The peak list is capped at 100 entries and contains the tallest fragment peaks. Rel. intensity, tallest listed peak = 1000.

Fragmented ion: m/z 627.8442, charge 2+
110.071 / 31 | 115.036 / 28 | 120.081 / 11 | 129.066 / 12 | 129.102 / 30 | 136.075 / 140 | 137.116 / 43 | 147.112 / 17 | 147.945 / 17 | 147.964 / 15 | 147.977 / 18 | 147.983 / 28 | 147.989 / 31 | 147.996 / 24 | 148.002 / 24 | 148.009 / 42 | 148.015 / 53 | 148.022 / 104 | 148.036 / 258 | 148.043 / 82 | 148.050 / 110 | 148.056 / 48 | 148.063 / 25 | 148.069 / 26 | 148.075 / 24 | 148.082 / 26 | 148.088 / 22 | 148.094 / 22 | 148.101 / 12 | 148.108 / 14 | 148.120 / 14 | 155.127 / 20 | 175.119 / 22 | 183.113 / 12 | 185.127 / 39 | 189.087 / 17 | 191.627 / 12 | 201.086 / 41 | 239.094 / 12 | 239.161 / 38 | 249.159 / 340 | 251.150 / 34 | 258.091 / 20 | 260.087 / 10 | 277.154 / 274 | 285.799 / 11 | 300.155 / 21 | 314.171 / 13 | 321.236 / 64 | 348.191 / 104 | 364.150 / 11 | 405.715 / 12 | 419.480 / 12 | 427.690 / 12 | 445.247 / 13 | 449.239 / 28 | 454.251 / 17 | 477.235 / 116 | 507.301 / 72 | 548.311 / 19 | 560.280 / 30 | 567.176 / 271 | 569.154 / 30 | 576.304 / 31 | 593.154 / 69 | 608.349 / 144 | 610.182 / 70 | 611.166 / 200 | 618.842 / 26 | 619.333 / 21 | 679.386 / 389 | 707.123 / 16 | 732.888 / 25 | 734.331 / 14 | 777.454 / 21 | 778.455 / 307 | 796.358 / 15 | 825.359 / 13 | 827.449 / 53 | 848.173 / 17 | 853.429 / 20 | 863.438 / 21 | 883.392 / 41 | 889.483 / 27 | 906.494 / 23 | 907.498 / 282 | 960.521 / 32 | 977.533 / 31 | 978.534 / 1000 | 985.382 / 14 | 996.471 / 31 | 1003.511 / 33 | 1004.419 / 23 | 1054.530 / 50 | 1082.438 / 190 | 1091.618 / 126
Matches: {"YLAEVATGEK(+8.01)R(+10.01)": "99%"}
PTMs: a heavy SILAC label on K10 and a heavy SILAC label on R11
Mass error: +0.3 ppm
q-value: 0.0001
Taxon: Homo sapiens
Observed mass: 1253.674 Da
What each peak is: 136.08 is immonium Y, 185.13 is y1, 201.09 is internal-AE, 249.16 is a2, 277.15 is b2, 300.16 is internal-AEV, 314.17 is internal-LAE, 321.24 is y2, 348.19 is b3, 445.25 is y8-H2O 2+, 449.24 is a4, 454.25 is y8 2+, 477.24 is b4, 507.30 is y4, 548.31 is a5, 576.30 is b5, 608.35 is y5, 618.84 is p-H2O 2+, 619.33 is p-NH3 2+, 679.39 is y6, 778.46 is y7, 889.48 is y8-H2O, 907.50 is y8, 960.52 is y9-H2O, 978.53 is y9, 1091.62 is y10

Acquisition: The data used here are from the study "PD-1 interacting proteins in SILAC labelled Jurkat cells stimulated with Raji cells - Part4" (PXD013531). The sample originates from Homo sapiens. Experimental condition: strain: Jurkat T cells with heavy-labelled Raji B cells; material: PD-1-OST affinity-purified complexes from cell lysate; extract: Strep-Tactin affinity purification. For digestion, trypsin was used. Run on Orbitrap Fusion Lumos. Fragment peaks have been charge-reduced to 1+ wherever their charge could be determined.